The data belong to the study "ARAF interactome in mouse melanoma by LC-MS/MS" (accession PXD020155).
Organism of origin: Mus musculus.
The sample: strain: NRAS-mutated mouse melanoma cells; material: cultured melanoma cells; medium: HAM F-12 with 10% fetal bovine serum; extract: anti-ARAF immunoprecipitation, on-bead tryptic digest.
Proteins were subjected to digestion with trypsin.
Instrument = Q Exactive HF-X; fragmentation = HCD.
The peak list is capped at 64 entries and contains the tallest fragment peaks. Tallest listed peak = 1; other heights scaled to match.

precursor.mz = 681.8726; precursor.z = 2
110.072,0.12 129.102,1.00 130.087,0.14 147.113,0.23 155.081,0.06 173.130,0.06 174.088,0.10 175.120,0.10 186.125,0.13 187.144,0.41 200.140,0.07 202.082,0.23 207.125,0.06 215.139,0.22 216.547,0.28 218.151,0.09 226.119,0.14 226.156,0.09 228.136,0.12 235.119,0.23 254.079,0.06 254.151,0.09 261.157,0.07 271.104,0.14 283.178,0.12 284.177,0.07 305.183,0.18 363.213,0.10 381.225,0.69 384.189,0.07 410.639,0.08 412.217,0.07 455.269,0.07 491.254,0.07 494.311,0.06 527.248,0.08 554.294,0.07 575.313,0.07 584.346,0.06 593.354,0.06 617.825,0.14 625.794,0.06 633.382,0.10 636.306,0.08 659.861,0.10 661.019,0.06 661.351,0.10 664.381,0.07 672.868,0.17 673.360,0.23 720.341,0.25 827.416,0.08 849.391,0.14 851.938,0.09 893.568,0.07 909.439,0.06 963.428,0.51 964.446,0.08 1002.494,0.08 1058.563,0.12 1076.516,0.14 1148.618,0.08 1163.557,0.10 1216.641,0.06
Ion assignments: 147.113 y1 +K, 218.151 y2 +A, 305.183 y3 +S, 491.254 y5 +GE, 1148.618 y10, 215.139 b2 +TI, 1058.563 b9, 1216.641 b11 +SA, 129.102 y1-H2O, 130.087 y1-NH3, 200.140 y2-H2O, 187.144 a2, 672.868 p-H2O^2, 673.360 p-NH3^2
First choice: TILMRKEGESAK, probability 90%
Modifications: none | Cleavages seen: 5 of 11 | Protein: HECT domain E3 ubiquitin protein ligase 4 (Hectd4, E9Q2E4) | Residues: 463-474 | Species: Mus musculus | Stretches of unproven order: T1-I2, L3-E7, G8-E9
Another precursor seems to contribute: NSSINEGSTYHR (2+), giving 175.120 y1, 202.082 b2, 720.341 y6, 849.391 y7, 963.428 y8, 1076.516 y9, 1163.557 y10